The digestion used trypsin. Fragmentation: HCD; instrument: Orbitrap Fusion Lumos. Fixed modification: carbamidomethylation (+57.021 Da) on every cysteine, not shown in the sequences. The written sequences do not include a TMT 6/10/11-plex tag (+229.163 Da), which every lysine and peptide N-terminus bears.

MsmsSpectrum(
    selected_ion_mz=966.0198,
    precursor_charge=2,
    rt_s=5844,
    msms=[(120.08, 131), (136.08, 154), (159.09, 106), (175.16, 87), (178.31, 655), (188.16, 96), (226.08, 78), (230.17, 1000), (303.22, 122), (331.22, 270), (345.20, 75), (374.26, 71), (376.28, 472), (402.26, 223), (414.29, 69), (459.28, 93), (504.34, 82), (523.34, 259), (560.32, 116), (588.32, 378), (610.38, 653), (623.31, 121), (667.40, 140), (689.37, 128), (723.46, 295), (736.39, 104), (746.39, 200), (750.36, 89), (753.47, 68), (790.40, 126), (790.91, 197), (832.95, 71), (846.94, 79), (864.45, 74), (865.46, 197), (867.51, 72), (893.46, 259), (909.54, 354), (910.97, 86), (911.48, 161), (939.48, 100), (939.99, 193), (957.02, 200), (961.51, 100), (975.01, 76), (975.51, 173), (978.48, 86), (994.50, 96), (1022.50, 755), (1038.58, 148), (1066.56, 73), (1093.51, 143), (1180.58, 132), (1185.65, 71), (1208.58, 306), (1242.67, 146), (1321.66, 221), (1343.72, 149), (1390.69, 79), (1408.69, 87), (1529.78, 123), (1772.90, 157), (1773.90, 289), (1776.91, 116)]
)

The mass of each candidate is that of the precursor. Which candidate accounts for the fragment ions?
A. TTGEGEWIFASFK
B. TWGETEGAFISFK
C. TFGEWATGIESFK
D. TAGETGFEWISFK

Answer D: TAGETGFEWISFK. Totals of matched b and y ions: 6 for A, 8 for B, 8 for C and 21 for D.

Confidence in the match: 99%
Interpreted peaks: whole tag = 230.17; b8+ = 1022.50; y3+ = 610.38; y1+ = 376.28; b4+ = 588.32; y5+ = 909.54; b9+ = 1208.58; y4+ = 723.46; b1+ = 331.22; y2+ = 523.34; b7+ = 893.46; b2+ = 402.26; b10+ = 1321.66; b6+ = 746.39; parent-H2O++ = 957.02; a7+ = 865.46; y9+ = 1343.72; y6+ = 1038.58; y8+ = 1242.67; a9+ = 1180.58; imm(F) = 120.08; b5+ = 689.37; y11+ = 1529.78; a1+ = 303.22; a4+ = 560.32; imm(W) = 159.09; a8+ = 994.50; b3+ = 459.28; b11+ = 1408.69; b11-H2O+ = 1390.69; y7+ = 1185.65; a2+ = 374.26